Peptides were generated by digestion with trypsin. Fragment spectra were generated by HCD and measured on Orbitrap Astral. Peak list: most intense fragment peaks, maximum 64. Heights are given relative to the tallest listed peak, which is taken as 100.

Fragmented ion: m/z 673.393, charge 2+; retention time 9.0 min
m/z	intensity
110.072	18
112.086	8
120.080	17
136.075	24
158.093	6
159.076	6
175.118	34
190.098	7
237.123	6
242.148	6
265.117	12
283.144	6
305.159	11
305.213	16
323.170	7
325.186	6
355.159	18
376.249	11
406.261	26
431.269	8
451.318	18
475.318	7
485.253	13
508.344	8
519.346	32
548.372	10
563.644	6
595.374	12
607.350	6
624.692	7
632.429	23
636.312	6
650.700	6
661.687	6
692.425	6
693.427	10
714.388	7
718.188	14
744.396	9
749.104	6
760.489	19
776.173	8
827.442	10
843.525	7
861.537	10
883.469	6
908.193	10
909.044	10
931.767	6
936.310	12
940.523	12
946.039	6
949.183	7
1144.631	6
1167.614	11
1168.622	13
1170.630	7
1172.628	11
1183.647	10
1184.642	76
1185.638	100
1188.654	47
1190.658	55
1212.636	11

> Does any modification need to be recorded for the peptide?
Yes. Modification list: a TMTpro tag on the N-terminus.

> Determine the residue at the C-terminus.
R, that is, arginine.

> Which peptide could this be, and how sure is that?
(tmtpro)-TILQTYFR - very high, 99%

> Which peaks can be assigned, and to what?
112.086 (immonium R-NH3); 120.080 (immonium F); 136.075 (immonium Y); 158.093 (y1-NH3); 175.118 (y1); 305.159 (y2-NH3); 305.213 (cleaved tag); 406.261 (b1); 485.253 (y3); 519.346 (b2); 632.429 (b3); 760.489 (b4); 827.442 (y6); 843.525 (b5-H2O); 861.537 (b5); 940.523 (y7)

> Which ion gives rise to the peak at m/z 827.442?
The ion y6 gives the peak at m/z 827.442; it corresponds to the last 6 residues (LQTYFR), charge 1+.

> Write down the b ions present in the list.
b1, b2, b3, b4 and b5.